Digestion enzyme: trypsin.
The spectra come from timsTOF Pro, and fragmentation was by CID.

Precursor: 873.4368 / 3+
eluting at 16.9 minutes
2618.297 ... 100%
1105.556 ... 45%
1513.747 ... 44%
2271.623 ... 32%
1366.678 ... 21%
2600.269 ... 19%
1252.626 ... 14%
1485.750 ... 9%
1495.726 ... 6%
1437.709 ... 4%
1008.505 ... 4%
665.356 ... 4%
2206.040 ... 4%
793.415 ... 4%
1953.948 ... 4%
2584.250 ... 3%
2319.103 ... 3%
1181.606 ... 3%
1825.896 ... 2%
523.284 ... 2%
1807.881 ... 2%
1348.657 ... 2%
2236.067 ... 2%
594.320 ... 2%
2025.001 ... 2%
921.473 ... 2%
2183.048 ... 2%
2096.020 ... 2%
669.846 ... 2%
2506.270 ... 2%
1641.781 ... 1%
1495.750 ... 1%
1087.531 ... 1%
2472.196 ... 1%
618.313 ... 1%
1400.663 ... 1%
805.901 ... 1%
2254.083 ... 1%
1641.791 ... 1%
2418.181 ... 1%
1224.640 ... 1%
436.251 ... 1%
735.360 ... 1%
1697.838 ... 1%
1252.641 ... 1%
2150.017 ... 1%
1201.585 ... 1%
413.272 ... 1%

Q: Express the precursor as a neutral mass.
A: Evaluating 3 × (m/z − 1.00728) gives 2617.289 Da.

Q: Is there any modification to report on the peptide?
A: Modifications to report: none.

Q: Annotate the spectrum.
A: precursor 2618.297; y11 1105.556; b15 1513.747; b14 1366.678; y12 1252.626; a15 1485.750; y14 1437.709; y10 1008.505; y7 665.356; y22 2206.040; y8 793.415; b19 1953.948; y23 2319.103; b12 1181.606; b18 1825.896; y5 523.284; b18-18 1807.881; b14-18 1348.657; b23-18 2236.067; y6 594.320; b20 2025.001; y9 921.473; b22 2183.048; b21 2096.020; b15-18 1495.750; b25 2472.196; b13-17^2+ 618.313; b16^2+ 805.901; b23 2254.083; y16 1641.791; y24 2418.181; a13 1224.640; y4 436.251; b17 1697.838; b13 1252.641; b4 413.272

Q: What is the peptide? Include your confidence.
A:
1. LSVLGNHQGAGFANFPSQQAASAFAK	secure, 99%

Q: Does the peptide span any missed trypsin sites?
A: Zero missed sites.

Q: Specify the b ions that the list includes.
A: b4, b12, b13, b14, b15, b16, b17, b18, b19, b20, b21, b22, b23 and b25.